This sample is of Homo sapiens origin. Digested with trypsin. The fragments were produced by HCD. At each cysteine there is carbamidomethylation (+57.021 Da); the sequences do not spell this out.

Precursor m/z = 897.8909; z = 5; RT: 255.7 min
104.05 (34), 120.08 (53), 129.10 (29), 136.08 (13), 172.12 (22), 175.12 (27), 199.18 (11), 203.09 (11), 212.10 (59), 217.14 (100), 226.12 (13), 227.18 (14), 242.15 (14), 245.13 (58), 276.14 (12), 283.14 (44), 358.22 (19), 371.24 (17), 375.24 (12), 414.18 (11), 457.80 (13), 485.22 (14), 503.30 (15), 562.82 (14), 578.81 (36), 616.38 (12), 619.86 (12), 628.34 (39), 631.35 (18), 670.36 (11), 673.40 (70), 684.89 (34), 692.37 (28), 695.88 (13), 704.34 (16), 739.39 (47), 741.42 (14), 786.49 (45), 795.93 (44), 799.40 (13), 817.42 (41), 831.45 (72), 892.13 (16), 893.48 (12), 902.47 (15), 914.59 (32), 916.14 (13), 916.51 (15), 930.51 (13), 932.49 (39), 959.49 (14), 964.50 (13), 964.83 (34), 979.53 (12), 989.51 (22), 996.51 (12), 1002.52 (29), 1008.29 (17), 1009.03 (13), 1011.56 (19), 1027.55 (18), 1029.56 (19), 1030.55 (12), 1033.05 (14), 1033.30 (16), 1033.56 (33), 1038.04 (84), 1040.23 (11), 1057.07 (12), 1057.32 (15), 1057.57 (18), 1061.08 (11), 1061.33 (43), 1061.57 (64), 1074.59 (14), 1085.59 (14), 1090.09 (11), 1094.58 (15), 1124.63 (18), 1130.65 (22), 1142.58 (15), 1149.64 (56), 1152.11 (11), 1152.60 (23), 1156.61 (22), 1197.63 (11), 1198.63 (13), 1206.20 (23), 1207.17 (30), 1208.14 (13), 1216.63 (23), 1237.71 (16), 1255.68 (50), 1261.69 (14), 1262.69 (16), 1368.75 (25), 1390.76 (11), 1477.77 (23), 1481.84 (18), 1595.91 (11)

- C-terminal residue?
  R = arginine.

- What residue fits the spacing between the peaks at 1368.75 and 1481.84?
  Gap: 113.09 | Match: leucine or isoleucine (L/I) | Residue mass: 113.08

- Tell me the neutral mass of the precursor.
  Result 4484.418 Da; calc: (m/z − 1.00728) × 5.

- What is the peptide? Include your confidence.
  MLLVDELRDAVLLLFANKQDLPNAMAISEMTDKLGLQSLR
Confidence: 99%

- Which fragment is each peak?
  104.05 immonium M, 120.08 immonium F, 175.12 y1, 199.18 internal LL-28, 203.09 internal AM, 212.10 internal PN, 217.14 a2, 227.18 internal LL, 242.15 internal LQ, 245.13 b2, 283.14 internal PNA, 358.22 b3, 375.24 y3, 414.18 internal PNAM, 457.80 y8^2, 485.22 internal PNAMA, 503.30 y4, 578.81 b10^2, 616.38 y5, 628.34 b11^2, 631.35 y11^2, 673.40 y6, 684.89 b12^2, 692.37 y19^3, 695.88 y12^2, 739.39 y13^2, 741.42 b13^2, 786.49 y7, 795.93 y14^2, 831.45 y15^2, 914.59 y8, 932.49 y17^2, 964.50 y26^3, 964.83 y26^3+i, 989.51 y18^2, 1038.04 y19^2, 1085.59 y20-18^2, 1094.58 y20^2, 1130.65 y10, 1149.64 b20^2, 1152.11 y21^2, 1152.60 y21^2+i, 1156.61 b10, 1206.20 b21^2, 1255.68 b11, 1261.69 y11, 1262.69 y11+i, 1368.75 b12, 1390.76 y12, 1477.77 y13, 1481.84 b13